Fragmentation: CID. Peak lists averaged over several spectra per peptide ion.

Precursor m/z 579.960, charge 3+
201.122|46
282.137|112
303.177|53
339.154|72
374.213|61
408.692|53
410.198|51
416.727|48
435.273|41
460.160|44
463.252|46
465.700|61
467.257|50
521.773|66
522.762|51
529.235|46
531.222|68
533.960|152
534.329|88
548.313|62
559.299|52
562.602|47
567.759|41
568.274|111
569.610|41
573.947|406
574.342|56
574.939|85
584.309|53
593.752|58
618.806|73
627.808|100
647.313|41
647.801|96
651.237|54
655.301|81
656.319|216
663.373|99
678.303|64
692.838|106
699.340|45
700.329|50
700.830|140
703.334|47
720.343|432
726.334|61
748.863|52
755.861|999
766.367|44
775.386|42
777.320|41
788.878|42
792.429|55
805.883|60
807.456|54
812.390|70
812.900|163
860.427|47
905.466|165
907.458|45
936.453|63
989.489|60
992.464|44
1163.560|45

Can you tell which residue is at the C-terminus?
Arginine, symbol R.

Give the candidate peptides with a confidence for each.
QVAGAGPDHNQEVIFR, probability 99%

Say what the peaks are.
435.273 (y3) | 534.329 (y4) | 663.373 (y5) | 905.466 (y7) | 521.773 (y8^2) | 627.808 (y10^2) | 656.319 (y11^2) | 720.343 (y13^2) | 755.861 (y14^2) | 618.806 (y10-H2O^2) | 647.313 (y11-H2O^2) | 647.801 (y11-NH3^2) | 282.137 (b3-NH3) | 339.154 (b4-NH3) | 410.198 (b5-NH3) | 678.303 (b8-H2O) | 408.692 (b9-NH3^2) | 465.700 (b10-NH3^2) | 529.235 (b11-H2O^2) | 593.752 (b12-H2O^2) | 700.329 (b14-NH3^2) | 573.947 (p-H2O^3)

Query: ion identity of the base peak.
m/z 755.861 represents y14^2, namely the last 14 residues (AGAGPDHNQEVIFR), charge 2+.

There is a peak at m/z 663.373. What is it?
Peak m/z 663.373 -> y5: the last 5 residues (EVIFR), charge 1+.

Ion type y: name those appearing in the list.
y3, y4, y5, y7, y8, y10, y11, y13 and y14.